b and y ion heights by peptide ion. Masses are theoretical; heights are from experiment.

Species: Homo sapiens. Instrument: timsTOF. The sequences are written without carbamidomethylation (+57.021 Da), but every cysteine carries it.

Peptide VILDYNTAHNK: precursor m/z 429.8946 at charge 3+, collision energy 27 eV
Mz=570.299 h=100 ann=y5
Mz=594.804 h=98 ann=y10++
Mz=538.262 h=60 ann=y9++
Mz=514.264 h=59 ann=b9++
Mz=962.433 h=57 ann=y8
Mz=424.206 h=54 ann=y7++
Mz=1075.517 h=52 ann=y9
Mz=847.406 h=51 ann=y7
Mz=481.720 h=50 ann=y8++
Mz=398.215 h=48 ann=y3
Mz=441.271 h=44 ann=b4
Mz=684.342 h=38 ann=y6
Mz=469.252 h=30 ann=y4
Mz=261.156 h=17 ann=y2

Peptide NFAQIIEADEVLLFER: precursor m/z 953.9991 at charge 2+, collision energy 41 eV
Mz=461.214 h=100 ann=b4
Mz=451.230 h=94 ann=y3
Mz=262.119 h=73 ann=b2
Mz=1220.616 h=63 ann=y10
Mz=887.462 h=59 ann=b8
Mz=564.314 h=56 ann=y4
Mz=1091.573 h=52 ann=y9
Mz=1020.536 h=49 ann=y8
Mz=776.466 h=45 ann=y6
Mz=677.398 h=43 ann=y5
Mz=1456.768 h=41 ann=b13
Mz=574.298 h=38 ann=b5
Mz=1002.489 h=35 ann=b9
Mz=905.509 h=33 ann=y7
Mz=333.156 h=32 ann=b3
Mz=1343.684 h=32 ann=b12
Mz=687.382 h=31 ann=b6
Mz=1446.784 h=27 ann=y12
Mz=816.425 h=20 ann=b7
Mz=1333.700 h=18 ann=y11
Mz=1603.837 h=17 ann=b14

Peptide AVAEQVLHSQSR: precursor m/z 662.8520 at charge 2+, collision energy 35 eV
Mz=614.300 h=100 ann=y5
Mz=371.193 h=77 ann=b4
Mz=477.242 h=69 ann=y4
Mz=727.385 h=59 ann=y6
Mz=935.495 h=58 ann=b9
Mz=242.150 h=57 ann=b3
Mz=390.210 h=56 ann=y3
Mz=954.512 h=51 ann=y8
Mz=598.320 h=44 ann=b6
Mz=1083.554 h=38 ann=y9
Mz=1154.591 h=31 ann=y10
Mz=711.404 h=29 ann=b7
Mz=848.462 h=27 ann=b8
Mz=826.453 h=26 ann=y7

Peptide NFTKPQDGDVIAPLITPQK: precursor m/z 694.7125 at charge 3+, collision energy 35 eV
Mz=502.228 h=100 ann=b9++
Mz=398.750 h=77 ann=y7++
Mz=372.224 h=76 ann=y3
Mz=262.119 h=62 ann=b2
Mz=796.493 h=52 ann=y7
Mz=1102.516 h=50 ann=b10
Mz=473.272 h=48 ann=y4
Mz=692.349 h=44 ann=b13++
Mz=434.269 h=40 ann=y8++
Mz=980.614 h=30 ann=y9
Mz=643.822 h=29 ann=b12++
Mz=831.400 h=26 ann=b7
Mz=1286.638 h=22 ann=b12
Mz=796.438 h=21 ann=y15++
Mz=1215.600 h=21 ann=b11
Mz=911.009 h=19 ann=y17++
Mz=588.314 h=18 ann=b5
Mz=867.530 h=18 ann=y8
Mz=551.762 h=18 ann=b10++
Mz=586.356 h=18 ann=y5
Mz=716.373 h=18 ann=b6
Mz=1003.448 h=17 ann=b9
Mz=1079.682 h=16 ann=y10
Mz=699.440 h=14 ann=y6
Mz=984.544 h=13 ann=y18++
Mz=491.261 h=10 ann=b4

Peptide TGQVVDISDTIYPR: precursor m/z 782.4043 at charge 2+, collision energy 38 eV
Mz=851.426 h=100 ann=y7
Mz=287.135 h=65 ann=b3
Mz=764.394 h=60 ann=y6
Mz=1079.537 h=58 ann=y9
Mz=386.203 h=56 ann=b4
Mz=485.272 h=46 ann=b5
Mz=435.235 h=45 ann=y3
Mz=548.319 h=45 ann=y4
Mz=1016.490 h=36 ann=b10
Mz=964.510 h=33 ann=y8
Mz=713.383 h=33 ann=b7
Mz=600.299 h=33 ann=b6
Mz=1178.605 h=23 ann=y10
Mz=272.172 h=18 ann=y2
Mz=800.415 h=17 ann=b8
Mz=1277.674 h=17 ann=y11
Mz=649.367 h=16 ann=y5

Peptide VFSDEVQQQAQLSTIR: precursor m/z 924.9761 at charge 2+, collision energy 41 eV
Mz=476.283 h=100 ann=y4
Mz=717.425 h=66 ann=y6
Mz=589.367 h=63 ann=y5
Mz=788.462 h=59 ann=y7
Mz=1172.638 h=57 ann=y10
Mz=578.246 h=54 ann=b5
Mz=677.314 h=44 ann=b6
Mz=389.251 h=37 ann=y3
Mz=805.373 h=33 ann=b7
Mz=1044.580 h=31 ann=y9
Mz=933.431 h=28 ann=b8
Mz=916.521 h=17 ann=y8
Mz=449.203 h=16 ann=b4
Mz=1271.707 h=16 ann=y11
Mz=1132.527 h=15 ann=b10
Mz=1061.490 h=14 ann=b9
Mz=1260.585 h=12 ann=b11
Mz=288.203 h=12 ann=y2
Mz=334.176 h=9 ann=b3
Mz=1674.833 h=9 ann=b15
Mz=1460.702 h=8 ann=b13
Mz=1400.749 h=7 ann=y12
Mz=1373.670 h=6 ann=b12
Mz=247.144 h=6 ann=b2
Mz=1561.749 h=6 ann=b14
Mz=1515.776 h=4 ann=y13
Mz=1602.808 h=3 ann=y14

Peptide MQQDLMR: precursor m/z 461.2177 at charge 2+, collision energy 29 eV
Mz=534.270 h=100 ann=y4
Mz=662.329 h=84 ann=y5
Mz=419.243 h=52 ann=y3
Mz=790.388 h=52 ann=y6
Mz=388.165 h=15 ann=b3
Mz=306.159 h=13 ann=y2
Mz=260.106 h=10 ann=b2
Mz=503.192 h=7 ann=b4

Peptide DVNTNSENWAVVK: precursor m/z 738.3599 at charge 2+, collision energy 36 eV
Mz=416.287 h=100 ann=y4
Mz=430.193 h=89 ann=b4
Mz=602.366 h=77 ann=y5
Mz=874.354 h=61 ann=b8
Mz=1046.526 h=61 ann=y9
Mz=845.452 h=59 ann=y7
Mz=1261.617 h=55 ann=y11
Mz=329.146 h=50 ann=b3
Mz=716.409 h=42 ann=y6
Mz=631.268 h=40 ann=b6
Mz=1147.574 h=35 ann=y10
Mz=932.484 h=33 ann=y8
Mz=1230.539 h=33 ann=b11

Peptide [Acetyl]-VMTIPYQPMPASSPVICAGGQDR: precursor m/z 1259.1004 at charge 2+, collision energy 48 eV
Mz=747.375 h=100 ann=b6
Mz=876.399 h=80 ann=y8
Mz=1246.584 h=68 ann=y12
Mz=1072.520 h=56 ann=y10
Mz=374.174 h=45 ann=b3
Mz=972.486 h=42 ann=b8
Mz=875.433 h=40 ann=b7
Mz=487.258 h=37 ann=b4
Mz=763.315 h=35 ann=y7
Mz=1103.526 h=32 ann=b9
Mz=532.247 h=30 ann=y5
Mz=290.146 h=27 ann=y2
Mz=584.311 h=21 ann=b5
Mz=1642.768 h=20 ann=y16
Mz=1159.552 h=19 ann=y11
Mz=1414.674 h=18 ann=y14